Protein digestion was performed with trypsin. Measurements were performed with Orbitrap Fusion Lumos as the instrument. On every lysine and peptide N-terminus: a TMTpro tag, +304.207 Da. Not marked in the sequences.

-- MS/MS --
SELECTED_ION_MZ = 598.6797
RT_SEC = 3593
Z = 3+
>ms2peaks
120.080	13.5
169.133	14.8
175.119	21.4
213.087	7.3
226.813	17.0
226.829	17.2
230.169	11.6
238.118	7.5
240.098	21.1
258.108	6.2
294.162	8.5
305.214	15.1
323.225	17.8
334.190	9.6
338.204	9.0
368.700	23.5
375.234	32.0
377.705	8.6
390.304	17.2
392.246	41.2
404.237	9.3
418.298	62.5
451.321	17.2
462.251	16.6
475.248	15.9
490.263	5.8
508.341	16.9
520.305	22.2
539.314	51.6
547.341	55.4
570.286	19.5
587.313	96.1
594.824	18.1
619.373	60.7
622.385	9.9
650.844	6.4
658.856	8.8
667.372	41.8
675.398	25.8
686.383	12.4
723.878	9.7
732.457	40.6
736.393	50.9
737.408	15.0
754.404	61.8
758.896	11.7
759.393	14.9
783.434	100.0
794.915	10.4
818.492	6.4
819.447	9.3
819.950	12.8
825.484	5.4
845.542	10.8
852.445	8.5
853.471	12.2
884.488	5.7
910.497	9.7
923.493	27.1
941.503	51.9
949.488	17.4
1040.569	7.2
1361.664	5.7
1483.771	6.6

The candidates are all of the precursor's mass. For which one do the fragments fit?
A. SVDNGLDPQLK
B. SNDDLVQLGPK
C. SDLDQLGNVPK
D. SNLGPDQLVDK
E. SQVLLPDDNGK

Pick E, SQVLLPDDNGK. The number of matched b and y ions is 2 for A, 2 for B, 3 for C, 3 for D and 12 for E.

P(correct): 99%
Peak annotations:
mz,ion
305.214,intact tag
392.246,b1+
451.321,y1+
475.248,y6++
508.341,y2+
520.305,b2+
619.373,b3+
622.385,y3+
732.457,b4+
737.408,y4+
845.542,b5+
852.445,y5+
949.488,y6+
Likely also present: SFQSVGTPVPDTVR [z=3] - y1+ 175.119, y3+ 375.234, y4+ 490.263, b2+ 539.314, y5+ 587.313, b3+ 667.372, y6+ 686.383, b4+ 754.404, y7+ 783.434, b5+ 853.471, y8+ 884.488, b6+ 910.497, y9+ 941.503, y10+ 1040.569